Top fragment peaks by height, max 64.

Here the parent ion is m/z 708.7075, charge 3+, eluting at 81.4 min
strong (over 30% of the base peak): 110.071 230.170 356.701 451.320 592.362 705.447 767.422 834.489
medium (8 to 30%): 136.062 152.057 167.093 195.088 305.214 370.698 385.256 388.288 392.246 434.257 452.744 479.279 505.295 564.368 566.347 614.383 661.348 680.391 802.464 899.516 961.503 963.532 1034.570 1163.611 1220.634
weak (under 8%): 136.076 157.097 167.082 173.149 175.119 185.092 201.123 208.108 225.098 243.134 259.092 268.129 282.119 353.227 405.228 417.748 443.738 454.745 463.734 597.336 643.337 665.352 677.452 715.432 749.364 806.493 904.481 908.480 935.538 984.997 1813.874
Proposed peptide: [TMTpro]-SSLLEEAEGHSNDK[TMTpro] (99%)
Mods: a TMTpro tag on the N-terminus and a TMTpro tag on K14; Precursor mass error: +0.7 ppm; Intensity explained: 63%; Protein match: A-kinase anchor protein SPHKAP (SPHKAP, Q2M3C7); Protein positions: 1450-1463; Taxon: Homo sapiens; Stretches of unproven order: none
Peak labels: 110.071: immonium H | 451.320: y1 | 592.362: b3 | 767.422: y4 | 705.447: b4 | 834.489: b5 | 963.532: b6 | 680.391: y3 | 305.214: intact tag | 167.093: GH-CO internal | 479.279: b2 | 1220.634: b9 | 1034.570: b7 | 195.088: GH internal | 566.347: y2 | 1163.611: b8 | 392.246: b1 | 961.503: y6 | 452.744: y5(2+) | 564.368: a3 | 225.098: HS internal | 904.481: y5 | 259.092: EE internal | 243.134: LE internal | 443.738: y5-H2O(2+) | 806.493: a5 | 201.123: SL internal | 282.119: GHS internal | 677.452: a4 | 935.538: a6

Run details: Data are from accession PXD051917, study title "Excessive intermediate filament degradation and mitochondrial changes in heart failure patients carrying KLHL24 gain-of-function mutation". The sample originates from Homo sapiens. Proteolysis was carried out with trypsin. Fragmentation by HCD; spectra measured on Orbitrap Exploris 480.